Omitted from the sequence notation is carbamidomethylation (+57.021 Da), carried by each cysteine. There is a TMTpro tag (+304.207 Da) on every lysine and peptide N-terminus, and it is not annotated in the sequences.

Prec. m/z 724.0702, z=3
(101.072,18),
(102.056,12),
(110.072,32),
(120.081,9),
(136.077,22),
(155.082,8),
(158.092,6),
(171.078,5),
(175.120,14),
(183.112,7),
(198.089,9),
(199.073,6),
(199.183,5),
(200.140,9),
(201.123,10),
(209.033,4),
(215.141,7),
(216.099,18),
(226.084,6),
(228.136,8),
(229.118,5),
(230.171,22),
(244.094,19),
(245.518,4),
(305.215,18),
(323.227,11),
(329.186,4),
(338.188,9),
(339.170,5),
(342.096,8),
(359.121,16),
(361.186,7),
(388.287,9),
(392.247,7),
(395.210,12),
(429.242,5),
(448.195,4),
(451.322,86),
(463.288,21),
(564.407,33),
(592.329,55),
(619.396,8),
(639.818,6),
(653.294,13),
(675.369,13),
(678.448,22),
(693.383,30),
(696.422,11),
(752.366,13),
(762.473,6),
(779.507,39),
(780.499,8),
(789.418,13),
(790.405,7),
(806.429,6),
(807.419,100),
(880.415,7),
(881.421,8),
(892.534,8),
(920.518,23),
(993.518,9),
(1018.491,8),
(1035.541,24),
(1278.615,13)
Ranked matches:
  SAETNIDQDITNLK	99%
PTMs: only the fixed ones; Calculated mass: 2169.1774 Da; Mass error: +5.2 ppm; Share of listed intensity explained: 67%; Cleavages seen: 12 of 13; Source protein: Dystonin (Dst, Q91ZU6); Neutral mass: 2169.189 Da; Order taken from the database: Q8-D9
Marked peaks: 101.07 [Q immonium]; 102.06 [E immonium]; 198.09 [TN-H2O internal]; 200.14 [NI-CO internal]; 201.12 [ID-CO internal]; 215.14 [IT internal]; 216.10 [TN internal]; 228.14 [NI internal]; 229.12 [ID internal]; 244.09 [DQ internal]; 305.22 [tag ion]; 329.19 [TNI internal]; 359.12 [DQD internal]; 392.25 [b1]; 451.32 [y1]; 463.29 [b2]; 564.41 [y2]; 592.33 [b3]; 675.37 [b4-H2O]; 678.45 [y3]; 693.38 [b4]; 762.47 [y4-NH3]; 779.51 [y4]; 789.42 [b5-H2O]; 790.41 [b5-NH3]; 807.42 [b5]; 920.52 [b6]; 1018.49 [b7-NH3]; 1035.54 [b7]; 1278.62 [b9]

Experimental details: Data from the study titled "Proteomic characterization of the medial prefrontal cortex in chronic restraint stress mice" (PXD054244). The sample is from Mus musculus. Experimental condition: material: medial prefrontal cortex. Enzymatic digestion was performed using trypsin. Instrument | Orbitrap Fusion Lumos.